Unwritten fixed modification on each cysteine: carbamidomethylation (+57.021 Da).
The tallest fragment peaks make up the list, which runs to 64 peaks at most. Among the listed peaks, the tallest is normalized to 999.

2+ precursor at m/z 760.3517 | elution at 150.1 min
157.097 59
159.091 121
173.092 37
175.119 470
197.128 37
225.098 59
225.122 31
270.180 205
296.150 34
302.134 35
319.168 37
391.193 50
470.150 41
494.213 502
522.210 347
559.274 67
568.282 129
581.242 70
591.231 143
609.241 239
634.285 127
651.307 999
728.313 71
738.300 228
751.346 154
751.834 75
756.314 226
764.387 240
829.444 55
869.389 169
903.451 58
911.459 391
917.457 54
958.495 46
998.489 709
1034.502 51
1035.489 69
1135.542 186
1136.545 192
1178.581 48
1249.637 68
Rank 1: (pyro)-QSWHSFIPYTDR 99%
Modifications: cyclisation to pyroglutamate on the N-terminus
Molecular formula: C71H94N18O20
Calculated monoisotopic mass: 1518.6892 Da
Error: -0.2 ppm
Protein match: NADH-quinone oxidoreductase subunit C/D (nuoC, Q9I0J9)
Protein's organism: Pseudomonas aeruginosa
Measured neutral mass: 1518.689 Da
Stretches of unproven order: Q1-W3, P8-Y9, T10-D11
Annotation: {"159.091": "immonium W", "175.119": "y1", "225.098": "int. HS", "391.193": "y3", "494.213": "a4", "522.210": "b4", "559.274": "y9-H2O(2+)", "568.282": "y9(2+)", "581.242": "a5", "591.231": "b5-H2O", "609.241": "b5", "634.285": "y5-NH3", "651.307": "y5", "728.313": "a6", "738.300": "b6-H2O", "751.346": "precursor-H2O(2+)", "751.834": "precursor-NH3(2+)", "756.314": "b6", "764.387": "y6", "869.389": "b7", "911.459": "y7", "998.489": "y8", "1135.542": "y9", "1136.545": "y9 M+1"}

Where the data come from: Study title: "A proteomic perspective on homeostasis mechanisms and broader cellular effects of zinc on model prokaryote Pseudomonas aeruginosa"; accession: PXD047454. Biological source: Pseudomonas aeruginosa PAO1. Cell pellets lysed in HEPES/SDS, benzonase, DTT/iodoacetamide, magnetic bead (SP3-like) clean-up, trypsin digestion; C18 nanoLC 240-min gradient on Q Exactive, DDA top10 and DIA 24 m/z windows. Sample conditions: material: cells; medium: M9 minimal medium; time: 16 h (mid-log phase). The digest was prepared with trypsin. The measurements were made on Q Exactive.